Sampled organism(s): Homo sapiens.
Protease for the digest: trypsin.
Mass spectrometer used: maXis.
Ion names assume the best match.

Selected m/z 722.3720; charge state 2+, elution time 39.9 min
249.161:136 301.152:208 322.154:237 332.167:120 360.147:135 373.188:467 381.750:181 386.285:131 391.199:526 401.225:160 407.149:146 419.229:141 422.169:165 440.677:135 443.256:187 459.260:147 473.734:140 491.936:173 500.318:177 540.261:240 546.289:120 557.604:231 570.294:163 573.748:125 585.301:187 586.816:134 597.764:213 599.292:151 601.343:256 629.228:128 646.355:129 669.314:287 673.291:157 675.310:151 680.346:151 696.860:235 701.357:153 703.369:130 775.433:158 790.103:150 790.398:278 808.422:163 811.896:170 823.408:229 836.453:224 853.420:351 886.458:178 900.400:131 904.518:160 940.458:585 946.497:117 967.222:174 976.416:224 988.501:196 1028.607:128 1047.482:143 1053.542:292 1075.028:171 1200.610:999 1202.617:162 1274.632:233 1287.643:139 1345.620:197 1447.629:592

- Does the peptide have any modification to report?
  Yes - carbamidomethylation on the N-terminus.

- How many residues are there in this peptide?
  A total of 12 residues.

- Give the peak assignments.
  540.261 (y4), 853.420 (y7 +ALE), 940.458 (y8 +S), 1053.542 (y9 +L), 1200.610 (y10 +F), 1287.643 (y11 +S), 391.199 (b3 +(cam)-VSF), 775.433 (b7), 373.188 (b3-18), 886.458 (b8-18), 419.229 (internal-FLSA)

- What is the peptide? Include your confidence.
  1) (cam)-VSFLSALEEYTK [fairly confident, 85%]
2) something else [doubtful, 15%]

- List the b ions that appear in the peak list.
  b3 and b7.

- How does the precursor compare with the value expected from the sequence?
  The expected m/z is 722.3719, making the error +0.1 ppm.

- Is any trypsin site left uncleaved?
  No, none.

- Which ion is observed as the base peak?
  m/z 1200.610 = y10; the last 10 residues (FLSALEEYTK), charge 1+.